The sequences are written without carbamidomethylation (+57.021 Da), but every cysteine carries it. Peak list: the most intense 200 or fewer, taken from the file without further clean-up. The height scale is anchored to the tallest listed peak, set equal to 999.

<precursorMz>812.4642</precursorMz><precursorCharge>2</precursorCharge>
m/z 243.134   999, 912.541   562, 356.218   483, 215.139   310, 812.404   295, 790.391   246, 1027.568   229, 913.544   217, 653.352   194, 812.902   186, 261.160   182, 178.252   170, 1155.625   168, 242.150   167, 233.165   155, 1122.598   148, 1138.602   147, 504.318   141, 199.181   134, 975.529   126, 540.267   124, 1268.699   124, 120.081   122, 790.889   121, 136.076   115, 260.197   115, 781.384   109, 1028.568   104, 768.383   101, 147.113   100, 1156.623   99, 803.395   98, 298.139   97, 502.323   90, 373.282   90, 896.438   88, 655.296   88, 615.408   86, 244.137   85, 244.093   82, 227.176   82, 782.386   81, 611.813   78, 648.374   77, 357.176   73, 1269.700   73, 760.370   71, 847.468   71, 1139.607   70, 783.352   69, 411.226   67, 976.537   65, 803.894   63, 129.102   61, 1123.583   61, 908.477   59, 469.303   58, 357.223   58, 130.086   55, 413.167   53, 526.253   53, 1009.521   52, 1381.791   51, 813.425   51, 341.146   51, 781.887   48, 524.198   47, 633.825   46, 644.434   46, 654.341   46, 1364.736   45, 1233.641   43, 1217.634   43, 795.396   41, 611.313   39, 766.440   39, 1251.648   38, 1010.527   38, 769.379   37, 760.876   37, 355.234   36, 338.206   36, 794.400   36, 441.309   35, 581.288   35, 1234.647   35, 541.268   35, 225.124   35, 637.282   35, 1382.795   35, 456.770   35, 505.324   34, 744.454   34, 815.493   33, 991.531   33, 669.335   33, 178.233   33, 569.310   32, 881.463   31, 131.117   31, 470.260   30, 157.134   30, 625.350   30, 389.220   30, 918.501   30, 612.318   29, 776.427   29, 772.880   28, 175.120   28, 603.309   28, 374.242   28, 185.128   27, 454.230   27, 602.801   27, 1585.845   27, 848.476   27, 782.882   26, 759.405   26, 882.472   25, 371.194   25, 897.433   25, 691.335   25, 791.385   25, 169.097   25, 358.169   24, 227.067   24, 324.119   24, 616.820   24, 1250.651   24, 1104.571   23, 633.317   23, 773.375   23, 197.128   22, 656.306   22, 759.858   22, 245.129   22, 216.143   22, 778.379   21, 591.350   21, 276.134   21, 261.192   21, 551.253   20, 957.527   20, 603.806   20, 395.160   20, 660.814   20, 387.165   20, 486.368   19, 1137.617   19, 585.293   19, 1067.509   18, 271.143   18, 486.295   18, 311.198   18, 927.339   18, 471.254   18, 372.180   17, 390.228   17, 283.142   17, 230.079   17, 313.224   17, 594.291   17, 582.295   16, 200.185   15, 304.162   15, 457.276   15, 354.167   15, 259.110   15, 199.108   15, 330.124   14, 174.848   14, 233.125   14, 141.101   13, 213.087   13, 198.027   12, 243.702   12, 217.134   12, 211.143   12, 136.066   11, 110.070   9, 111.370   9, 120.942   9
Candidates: {"LELLQDPAELELIK": "very strong, 99%"}
Calculated mass: 1622.9131 Da
Explained intensity: 54%
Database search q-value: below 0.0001
Stretches of unproven order: L1-E2
What each peak is: 147.113 -> y1, 260.197 -> y2, 373.282 -> y3, 502.323 -> y4, 615.408 -> y5, 744.454 -> y6, 815.493 -> y7, 912.541 -> y8, 456.770 -> y8²⁺, 1027.568 -> y9, 1155.625 -> y10, 1268.699 -> y11, 1381.791 -> y12, 243.134 -> b2, 356.218 -> b3, 469.303 -> b4, 1009.521 -> b9, 1122.598 -> b10, 1251.648 -> b11, 1364.736 -> b12, 129.102 -> y1-H2O, 130.086 -> y1-NH3, 1137.617 -> y10-H2O, 1138.602 -> y10-NH3, 569.310 -> y10-H2O²⁺, 225.124 -> b2-H2O, 338.206 -> b3-H2O, 1233.641 -> b11-H2O, 215.139 -> a2, 441.309 -> a4, 141.101 -> internal-PA-CO, 169.097 -> internal-PA, 199.181 -> internal-LL-CO, 213.087 -> internal-DP, 227.176 -> internal-LL, 242.150 -> internal-LQ, 244.093 -> internal-QD, 298.139 -> internal-PAE, 341.146 -> internal-QDP, 355.234 -> internal-LLQ, 357.176 -> internal-LQD, 411.226 -> internal-PAEL, 413.167 -> internal-DPAE, 454.230 -> internal-LQDP, 470.260 -> internal-LLQD, 540.267 -> internal-PAELE, 653.352 -> internal-PAELEL, 200.185 -> internal-LL-CO+i, 216.143 -> a2+i, 244.137 -> b2+i, 357.223 -> b3+i, 541.268 -> internal-PAELE+i, 913.544 -> y8+i, 1010.527 -> b9+i, 1028.568 -> y9+i, 1139.607 -> y10-NH3+i, 1156.623 -> y10+i, 1234.647 -> b11-H2O+i, 1269.700 -> y11+i, 1382.795 -> y12+i

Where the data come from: Sample source (organism): Moorella thermoacetica ATCC 39073. Sample details: strain: ATCC 39073. Digested with trypsin. Fragmentation was carried out by HCD, with Orbitrap Fusion Lumos as the instrument.